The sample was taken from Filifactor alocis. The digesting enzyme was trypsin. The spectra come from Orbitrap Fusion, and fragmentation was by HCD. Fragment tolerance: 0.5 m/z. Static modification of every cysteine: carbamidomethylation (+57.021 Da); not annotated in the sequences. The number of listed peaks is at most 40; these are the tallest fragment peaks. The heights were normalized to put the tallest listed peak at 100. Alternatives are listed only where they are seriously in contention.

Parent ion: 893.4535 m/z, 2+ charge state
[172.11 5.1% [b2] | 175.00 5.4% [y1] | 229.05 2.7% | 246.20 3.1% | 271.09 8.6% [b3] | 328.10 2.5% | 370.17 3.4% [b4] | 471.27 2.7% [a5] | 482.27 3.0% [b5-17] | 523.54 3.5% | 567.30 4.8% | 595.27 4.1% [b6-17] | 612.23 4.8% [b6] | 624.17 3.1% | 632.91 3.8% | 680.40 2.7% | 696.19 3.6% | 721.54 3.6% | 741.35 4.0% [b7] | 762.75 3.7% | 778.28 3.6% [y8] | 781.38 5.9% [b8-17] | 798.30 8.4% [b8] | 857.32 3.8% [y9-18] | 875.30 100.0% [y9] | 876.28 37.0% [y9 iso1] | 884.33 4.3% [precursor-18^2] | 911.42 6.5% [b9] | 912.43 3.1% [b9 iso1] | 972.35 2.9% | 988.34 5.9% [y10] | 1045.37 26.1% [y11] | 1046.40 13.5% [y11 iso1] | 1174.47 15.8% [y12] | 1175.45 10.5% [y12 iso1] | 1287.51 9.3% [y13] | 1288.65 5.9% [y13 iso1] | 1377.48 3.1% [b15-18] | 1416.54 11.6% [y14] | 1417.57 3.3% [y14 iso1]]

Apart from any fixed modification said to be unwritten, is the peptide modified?
None.

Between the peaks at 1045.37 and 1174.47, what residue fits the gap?
Peak-to-peak difference 129.10; matches glutamate (E), residue mass 129.04.

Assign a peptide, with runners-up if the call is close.
GNVVELEGIPGTSAATDR
ID confidence: 0.99